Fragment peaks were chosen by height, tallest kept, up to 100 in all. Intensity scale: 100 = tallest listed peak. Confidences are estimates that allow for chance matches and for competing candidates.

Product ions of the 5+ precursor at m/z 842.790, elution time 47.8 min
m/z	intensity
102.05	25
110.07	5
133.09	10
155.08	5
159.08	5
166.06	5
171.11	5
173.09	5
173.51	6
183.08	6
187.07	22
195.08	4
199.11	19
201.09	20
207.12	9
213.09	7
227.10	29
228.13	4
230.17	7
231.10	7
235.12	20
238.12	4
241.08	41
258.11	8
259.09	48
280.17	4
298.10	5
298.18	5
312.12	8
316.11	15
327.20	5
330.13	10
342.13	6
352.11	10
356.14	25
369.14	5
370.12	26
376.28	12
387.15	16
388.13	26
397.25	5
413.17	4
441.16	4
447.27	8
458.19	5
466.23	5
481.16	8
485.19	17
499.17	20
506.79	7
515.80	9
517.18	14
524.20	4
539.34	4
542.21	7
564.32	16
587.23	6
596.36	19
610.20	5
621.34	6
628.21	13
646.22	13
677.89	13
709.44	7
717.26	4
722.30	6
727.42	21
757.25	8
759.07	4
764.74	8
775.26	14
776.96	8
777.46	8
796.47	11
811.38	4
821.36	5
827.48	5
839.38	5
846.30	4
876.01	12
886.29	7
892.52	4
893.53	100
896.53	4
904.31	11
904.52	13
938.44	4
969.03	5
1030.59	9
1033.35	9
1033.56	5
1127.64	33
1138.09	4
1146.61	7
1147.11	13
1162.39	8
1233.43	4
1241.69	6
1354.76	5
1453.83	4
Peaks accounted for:
y1 +K[TMT6plex]: 376.28
y2 +Y: 539.34
y3 +G: 596.36
y4 +L: 709.44
y5 +S: 796.47
y6 +P: 893.53
y6 2+: 447.27
y7 +H: 1030.59
y7 2+: 515.80
y8 +P: 1127.64
y8 2+: 564.32
y9 +N: 1241.69
y9 2+: 621.34
y10 +L: 1354.76
y10 2+: 677.89
y11 +V: 1453.83
y11 2+: 727.42
y12 2+ +V: 776.96
y13 2+ +T: 827.48
y14 2+ +P: 876.01
y15 2+ +G: 904.52
y16 2+ +E: 969.03
y17 2+ +E: 1033.56
y19 2+ +PE: 1146.61
y19 3+: 764.74
b2 +EE: 259.09
b3 +E: 388.13
b4 +E: 517.18
b5 +E: 646.22
b6 +E: 775.26
b7 +E: 904.31
b8 +E: 1033.35
b9 +E: 1162.39
b10 +A: 1233.43
y7-H2O 2+: 506.79
y19-NH3 2+: 1138.09
b2-H2O: 241.08
b3-H2O: 370.12
b4-H2O: 499.17
b5-H2O: 628.21
b6-H2O: 757.25
b7-H2O: 886.29
a1: 102.05
a2: 231.10
parent-NH3 5+: 839.38
internal-GP: 155.08
internal-GE-CO: 159.08
internal-AV: 171.11
internal-EA-CO: 173.09
internal-EA-H2O: 183.08
internal-GE: 187.07
internal-PT: 199.11
internal-EA: 201.09
internal-PH-CO: 207.12
internal-PE: 227.10
internal-LN: 228.13
internal-PH: 235.12
internal-EAG: 258.11
internal-PTV-H2O: 280.17
internal-GEE-H2O: 298.10
internal-PTV: 298.18
internal-EEA-H2O: 312.12
internal-GEE: 316.11
internal-VLN: 327.20
internal-EEA: 330.13
internal-PEE: 356.14
internal-EAGE: 387.15
internal-PTVV: 397.25
internal-EEGP: 413.17
internal-PEEE: 485.19
internal-PEEEG: 542.21
imm. H: 110.07
cleaved tag: 230.17
y12 2+ iso1: 777.46
y19 2+ iso1: 1147.11
Likeliest peptide: EEEEEEEEEAEAGEEAVPEEEGPTVVLNPHPSLGYK[TMT6plex] [99%]
Calculated monoisotopic mass: 4208.9124 Da | Intensity explained: 88% | Bond coverage: 27 of 35 | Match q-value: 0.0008 | From protein: Chromogranin-A (CHGA, P10645) | Position in protein: 228-263 | Measured neutral mass: 4208.914 Da | Residues whose order the peaks leave open: E11-V17, P18-E19

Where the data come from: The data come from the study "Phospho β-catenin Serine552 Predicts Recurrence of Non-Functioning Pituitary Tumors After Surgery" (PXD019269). Species sampled: Homo sapiens. The sample: material: pituitary tumour tissue; clinical group: non-functioning pituitary tumour; extract: TiO2 phosphopeptide enrichment; tmt channels: non-invasive/non-recurrent (126), invasive (127, 129), recurrent (130); fraction: bRPLC fraction 8. Protein digestion was performed with trypsin. Mass spectrometer: LTQ Orbitrap. Fragmentation method: HCD.